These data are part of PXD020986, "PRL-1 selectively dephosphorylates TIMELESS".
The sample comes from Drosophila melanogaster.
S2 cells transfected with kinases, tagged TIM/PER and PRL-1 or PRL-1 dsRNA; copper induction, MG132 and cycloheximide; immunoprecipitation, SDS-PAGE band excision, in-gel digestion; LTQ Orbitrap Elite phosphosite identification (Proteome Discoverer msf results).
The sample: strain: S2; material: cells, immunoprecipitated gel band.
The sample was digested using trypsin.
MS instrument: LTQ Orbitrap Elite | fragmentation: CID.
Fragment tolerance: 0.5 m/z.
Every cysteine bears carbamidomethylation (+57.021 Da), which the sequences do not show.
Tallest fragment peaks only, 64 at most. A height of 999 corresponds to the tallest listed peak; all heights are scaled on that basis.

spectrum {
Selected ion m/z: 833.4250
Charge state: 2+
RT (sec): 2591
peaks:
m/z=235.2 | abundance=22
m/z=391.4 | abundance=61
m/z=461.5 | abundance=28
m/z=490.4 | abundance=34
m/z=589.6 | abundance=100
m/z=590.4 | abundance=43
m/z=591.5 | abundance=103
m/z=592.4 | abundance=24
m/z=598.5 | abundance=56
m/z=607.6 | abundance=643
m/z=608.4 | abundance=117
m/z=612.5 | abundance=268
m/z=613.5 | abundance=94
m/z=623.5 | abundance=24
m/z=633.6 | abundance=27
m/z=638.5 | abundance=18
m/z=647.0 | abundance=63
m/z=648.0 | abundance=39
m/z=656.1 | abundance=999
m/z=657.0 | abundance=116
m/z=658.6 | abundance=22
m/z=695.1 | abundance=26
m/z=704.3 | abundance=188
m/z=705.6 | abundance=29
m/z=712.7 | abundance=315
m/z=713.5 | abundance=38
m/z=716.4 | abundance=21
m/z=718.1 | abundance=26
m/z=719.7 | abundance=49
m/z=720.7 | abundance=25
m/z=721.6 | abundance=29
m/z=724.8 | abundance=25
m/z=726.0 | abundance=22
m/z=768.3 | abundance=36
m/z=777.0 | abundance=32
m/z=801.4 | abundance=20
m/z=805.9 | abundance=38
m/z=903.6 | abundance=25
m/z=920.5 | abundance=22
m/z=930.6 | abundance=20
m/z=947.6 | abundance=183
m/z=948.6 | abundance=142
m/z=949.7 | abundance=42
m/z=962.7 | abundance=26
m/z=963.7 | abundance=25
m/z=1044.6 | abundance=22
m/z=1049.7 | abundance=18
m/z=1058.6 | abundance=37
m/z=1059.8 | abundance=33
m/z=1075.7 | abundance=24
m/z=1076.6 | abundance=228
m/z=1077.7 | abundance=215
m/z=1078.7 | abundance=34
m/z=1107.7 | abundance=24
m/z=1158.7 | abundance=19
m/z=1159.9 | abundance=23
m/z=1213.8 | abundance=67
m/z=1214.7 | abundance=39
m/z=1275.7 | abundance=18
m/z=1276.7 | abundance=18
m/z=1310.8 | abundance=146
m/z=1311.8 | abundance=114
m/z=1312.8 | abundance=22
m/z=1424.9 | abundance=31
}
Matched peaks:
- 391.4: y3
- 490.4: y4
- 591.5: y5
- 592.4: y5 isotope
- 607.6: y10++
- 656.1: y11++
- 712.7: y12++
- 719.7: b6
- 720.7: b6 isotope
- 777.0: y13++
- 930.6: y8-NH3
- 947.6: y8
- 948.6: y8 isotope
- 962.7: b8
- 1075.7: b9
- 1076.6: y9
- 1158.7: b10-H2O
- 1213.8: y10
- 1214.7: y10 isotope
- 1310.8: y11
- 1311.8: y11 isotope
Best candidate: LELPHENELTVSER
Conf.: 99%
Modified residues: none | Calculated mass: 1664.8370 Da | Cleavages seen: 10 of 13 | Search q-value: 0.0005 | Protein: Period circadian protein (per, P07663) | Neutral mass: 1664.835 Da | Order not fixed by the main ion series: N7-E8, S12-R14